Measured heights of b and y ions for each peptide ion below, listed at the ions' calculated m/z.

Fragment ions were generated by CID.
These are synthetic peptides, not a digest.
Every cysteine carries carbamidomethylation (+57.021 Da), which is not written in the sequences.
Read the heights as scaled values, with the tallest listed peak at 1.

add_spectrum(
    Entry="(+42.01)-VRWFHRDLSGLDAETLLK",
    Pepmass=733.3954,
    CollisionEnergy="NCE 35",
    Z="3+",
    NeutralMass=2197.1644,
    ions=[(762.89, 1.00, "b12 2+"), (969.99, 0.80, "b16 2+"), (1026.54, 0.69, "b17 2+"), (862.93, 0.50, "b14 2+"), (913.45, 0.36, "b15 2+"), (520.26, 0.32, "b7 2+"), (603.37, 0.23, "y5"), (674.41, 0.18, "y6"), (798.41, 0.18, "b13 2+"), (715.90, 0.16, "y13 2+"), (705.38, 0.15, "b11 2+"), (474.33, 0.11, "y4"), (631.34, 0.08, "b4"), (260.20, 0.06, "y2"), (951.00, 0.06, "y16 2+"), (1159.66, 0.06, "y11"), (789.44, 0.04, "y7"), (1039.52, 0.04, "b7"), (298.19, 0.03, "b2"), (373.28, 0.03, "y3"), (462.75, 0.03, "b6 2+"), (484.27, 0.03, "b3"), (576.81, 0.03, "b8 2+"), (620.32, 0.03, "b9 2+"), (768.39, 0.03, "b5"), (784.43, 0.03, "y14 2+"), (959.54, 0.03, "y9"), (1046.57, 0.03, "y10"), (648.83, 0.02, "b10 2+"), (857.96, 0.02, "y15 2+"), (924.50, 0.02, "b6"), (1029.05, 0.02, "y17 2+"), (1274.68, 0.02, "y12"), (384.70, 0.01, "b5 2+"), (523.79, 0.01, "y10 2+"), (637.85, 0.01, "y12 2+"), (902.52, 0.01, "y8")]
)

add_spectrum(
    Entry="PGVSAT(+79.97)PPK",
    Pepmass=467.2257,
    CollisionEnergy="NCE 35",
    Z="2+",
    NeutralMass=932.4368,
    ions=[(418.70, 1.00, "y8 2+"), (341.18, 0.78, "b4"), (680.30, 0.20, "y6"), (593.27, 0.12, "y5"), (155.08, 0.09, "b2"), (836.39, 0.09, "y8"), (254.15, 0.08, "b3"), (779.37, 0.07, "y7"), (787.34, 0.06, "b8"), (244.17, 0.05, "y2"), (147.11, 0.03, "y1"), (412.22, 0.03, "b5"), (522.23, 0.03, "y4"), (390.19, 0.02, "y7 2+"), (690.29, 0.02, "b7")]
)

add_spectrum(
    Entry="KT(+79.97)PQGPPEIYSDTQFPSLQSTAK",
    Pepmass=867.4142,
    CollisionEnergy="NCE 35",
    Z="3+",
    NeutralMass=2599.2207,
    ions=[(831.46, 1.00, "y8"), (978.53, 0.44, "y9"), (811.86, 0.25, "b14 2+"), (1033.51, 0.10, "y19 2+"), (1106.58, 0.08, "y10"), (747.83, 0.07, "b13 2+"), (885.39, 0.07, "b15 2+"), (1191.54, 0.07, "b10"), (1028.48, 0.06, "b9"), (416.23, 0.05, "y8 2+"), (535.23, 0.05, "b4"), (697.31, 0.05, "b12 2+"), (734.40, 0.05, "y7"), (843.42, 0.05, "y15 2+"), (489.77, 0.04, "y9 2+"), (534.29, 0.04, "y5"), (592.25, 0.04, "b5"), (604.32, 0.04, "y11 2+"), (915.40, 0.04, "b8"), (1098.01, 0.04, "b19 2+"), (1146.06, 0.04, "y21 2+"), (1207.63, 0.04, "y11"), (406.23, 0.03, "y4"), (647.37, 0.03, "y6"), (689.30, 0.03, "b6"), (705.35, 0.03, "y13 2+"), (786.88, 0.03, "y14 2+"), (1005.00, 0.03, "y18 2+"), (1409.69, 0.03, "y13"), (1494.65, 0.03, "b13"), (310.12, 0.02, "b2"), (596.28, 0.02, "b10 2+"), (661.83, 0.02, "y12 2+"), (786.35, 0.02, "b7"), (977.44, 0.02, "b17 2+"), (1227.56, 0.02, "b22 2+"), (1278.58, 0.02, "b11"), (1322.66, 0.02, "y12"), (1393.60, 0.02, "b12"), (1622.71, 0.02, "b14"), (407.17, 0.01, "b3"), (553.80, 0.01, "y10 2+"), (933.92, 0.01, "b16 2+")]
)

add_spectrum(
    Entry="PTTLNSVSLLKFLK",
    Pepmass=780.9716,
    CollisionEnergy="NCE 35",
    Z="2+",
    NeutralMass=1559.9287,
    ions=[(681.92, 1.00, "y12 2+"), (1148.70, 0.85, "y10"), (848.56, 0.78, "y7"), (1034.66, 0.62, "y9"), (732.45, 0.38, "y13 2+"), (947.63, 0.35, "y8"), (407.27, 0.33, "y3"), (535.36, 0.30, "y4"), (707.92, 0.25, "b13 2+"), (648.44, 0.24, "y5"), (1261.79, 0.24, "y11"), (1414.83, 0.24, "b13"), (1301.75, 0.18, "b12"), (651.38, 0.17, "b12 2+"), (527.28, 0.16, "b5"), (761.53, 0.16, "y6"), (1362.84, 0.16, "y12"), (1154.68, 0.15, "b11"), (1026.58, 0.14, "b10"), (713.38, 0.10, "b7"), (517.83, 0.09, "y9 2+"), (413.24, 0.08, "b4"), (574.86, 0.07, "y10 2+"), (614.31, 0.07, "b6"), (913.50, 0.07, "b9"), (300.16, 0.06, "b3"), (631.40, 0.06, "y11 2+"), (260.20, 0.05, "y2"), (577.84, 0.05, "b11 2+"), (800.41, 0.04, "b8"), (1463.88, 0.03, "y13"), (474.32, 0.02, "y8 2+")]
)

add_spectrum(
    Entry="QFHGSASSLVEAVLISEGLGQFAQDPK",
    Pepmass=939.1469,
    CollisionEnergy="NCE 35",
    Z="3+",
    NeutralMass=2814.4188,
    ions=[(1229.12, 1.00, "b24 2+"), (1286.64, 0.78, "b25 2+"), (890.44, 0.41, "y8"), (1165.09, 0.38, "b23 2+"), (1056.04, 0.31, "b21 2+"), (705.36, 0.30, "y6"), (1130.10, 0.24, "y22 2+"), (1060.54, 0.20, "y10"), (833.42, 0.19, "y7"), (992.01, 0.17, "b20 2+"), (359.19, 0.12, "y3"), (558.29, 0.12, "y5"), (963.50, 0.12, "b19 2+"), (770.41, 0.11, "b15 2+"), (487.25, 0.10, "y4"), (1276.62, 0.10, "y12"), (713.87, 0.08, "b14 2+"), (906.96, 0.08, "b18 2+"), (1003.52, 0.08, "y9"), (657.33, 0.07, "b13 2+"), (813.93, 0.06, "b16 2+"), (1539.82, 0.06, "b15"), (878.45, 0.05, "b17 2+"), (1189.58, 0.05, "y11"), (1313.65, 0.04, "b13"), (607.79, 0.03, "b12 2+"), (1014.50, 0.03, "b10"), (1426.73, 0.03, "b14"), (470.21, 0.02, "b4"), (695.35, 0.02, "y13 2+"), (751.90, 0.02, "y14 2+"), (801.43, 0.02, "y15 2+"), (836.95, 0.02, "y16 2+"), (1143.54, 0.02, "b11"), (1173.61, 0.02, "y23 2+"), (1335.16, 0.02, "b26 2+"), (557.25, 0.01, "b5"), (638.81, 0.01, "y12 2+"), (715.32, 0.01, "b7"), (901.47, 0.01, "y17 2+"), (915.43, 0.01, "b9"), (1214.58, 0.01, "b12"), (1389.70, 0.01, "y13")]
)

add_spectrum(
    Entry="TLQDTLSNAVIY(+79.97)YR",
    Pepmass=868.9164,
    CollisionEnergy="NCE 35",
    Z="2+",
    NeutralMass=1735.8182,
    ions=[(581.21, 1.00, "y3"), (1065.48, 0.74, "y8"), (694.30, 0.59, "y4"), (793.36, 0.40, "y5"), (1156.62, 0.36, "b11"), (761.85, 0.32, "y12 2+"), (978.44, 0.28, "y7"), (1043.54, 0.28, "b10"), (1178.56, 0.23, "y9"), (944.47, 0.18, "b9"), (672.36, 0.16, "b6"), (1394.64, 0.15, "y11"), (338.18, 0.14, "y2"), (1399.65, 0.14, "b12"), (1279.61, 0.12, "y10"), (759.39, 0.08, "b7"), (458.22, 0.07, "b4"), (559.27, 0.07, "b5"), (1562.71, 0.04, "b13"), (864.40, 0.03, "y6"), (343.20, 0.02, "b3"), (589.78, 0.01, "y9 2+"), (640.31, 0.01, "y10 2+"), (818.39, 0.01, "y13 2+")]
)

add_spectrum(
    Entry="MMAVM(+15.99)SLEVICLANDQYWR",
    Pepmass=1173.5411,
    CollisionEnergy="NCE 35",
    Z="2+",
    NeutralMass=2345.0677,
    ions=[(1225.54, 1.00, "y9"), (881.39, 0.75, "y6"), (952.43, 0.66, "y7"), (1338.63, 0.55, "y10"), (1121.54, 0.35, "b10"), (1065.51, 0.33, "y8"), (1008.46, 0.28, "b9"), (767.35, 0.27, "y5"), (1566.74, 0.27, "y12"), (652.32, 0.24, "y4"), (1437.69, 0.21, "y11"), (524.26, 0.18, "y3"), (1465.69, 0.13, "b13"), (909.39, 0.12, "b8"), (1394.66, 0.12, "b12"), (957.45, 0.10, "y15 2+"), (1822.82, 0.08, "b16"), (361.20, 0.06, "y2"), (580.23, 0.06, "b5"), (840.41, 0.06, "y13 2+"), (1281.57, 0.06, "b11"), (1579.74, 0.06, "b14"), (669.82, 0.05, "y10 2+"), (780.35, 0.05, "b7"), (883.93, 0.05, "y14 2+"), (1679.82, 0.05, "y13"), (667.26, 0.04, "b6"), (1006.98, 0.04, "y16 2+"), (1042.50, 0.04, "y17 2+"), (1766.85, 0.04, "y14"), (783.87, 0.03, "y12 2+"), (1985.88, 0.03, "b17"), (433.19, 0.02, "b4"), (613.27, 0.02, "y9 2+"), (1694.76, 0.02, "b15"), (1913.89, 0.01, "y15")]
)

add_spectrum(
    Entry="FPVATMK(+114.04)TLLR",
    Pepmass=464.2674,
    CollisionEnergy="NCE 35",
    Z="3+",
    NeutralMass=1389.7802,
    ions=[(445.23, 1.00, "b7 2+"), (502.33, 0.95, "y4"), (622.36, 0.64, "y10 2+"), (415.23, 0.61, "b4"), (372.74, 0.47, "y5 2+"), (573.84, 0.42, "y9 2+"), (401.29, 0.39, "y3"), (288.20, 0.35, "y2"), (488.78, 0.27, "y7 2+"), (647.32, 0.20, "b6"), (245.13, 0.18, "b2"), (438.26, 0.18, "y6 2+"), (516.28, 0.18, "b5"), (524.30, 0.16, "y8 2+"), (344.20, 0.15, "b3"), (175.12, 0.13, "y1"), (552.30, 0.10, "b9 2+"), (744.47, 0.07, "y5"), (495.76, 0.06, "b8 2+"), (608.84, 0.06, "b10 2+"), (251.67, 0.03, "y4 2+"), (889.46, 0.02, "b7"), (976.56, 0.01, "y7")]
)

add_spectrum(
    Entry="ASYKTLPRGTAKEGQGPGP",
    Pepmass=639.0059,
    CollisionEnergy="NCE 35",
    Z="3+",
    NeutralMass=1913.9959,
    ions=[(733.39, 1.00, "y15 2+"), (797.44, 0.74, "y16 2+"), (878.97, 0.30, "y17 2+"), (823.44, 0.27, "b16 2+"), (682.87, 0.19, "y14 2+"), (900.47, 0.18, "b18 2+"), (794.93, 0.16, "b15 2+"), (270.14, 0.08, "y3"), (626.33, 0.08, "y13 2+"), (327.17, 0.06, "y4"), (450.23, 0.06, "b4"), (551.28, 0.06, "b5"), (730.90, 0.06, "b14 2+"), (459.26, 0.05, "b8 2+"), (573.82, 0.05, "b11 2+"), (664.37, 0.05, "b6"), (702.39, 0.05, "b13 2+"), (512.25, 0.03, "y6"), (922.49, 0.03, "y18 2+"), (998.49, 0.03, "y11"), (487.77, 0.02, "b9 2+"), (577.80, 0.02, "y12 2+"), (769.38, 0.02, "y8"), (276.14, 0.01, "b5 2+"), (840.42, 0.01, "y9")]
)

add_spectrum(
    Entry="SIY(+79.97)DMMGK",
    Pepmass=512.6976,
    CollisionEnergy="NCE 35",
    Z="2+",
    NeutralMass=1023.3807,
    ions=[(824.27, 1.00, "y6"), (201.12, 0.11, "b2"), (581.24, 0.06, "y5"), (469.18, 0.05, "y7 2+"), (878.28, 0.05, "b7"), (204.13, 0.04, "y2"), (466.22, 0.04, "y4"), (335.17, 0.03, "y3"), (444.15, 0.03, "b3"), (559.18, 0.03, "b4"), (690.22, 0.02, "b5"), (821.26, 0.01, "b6")]
)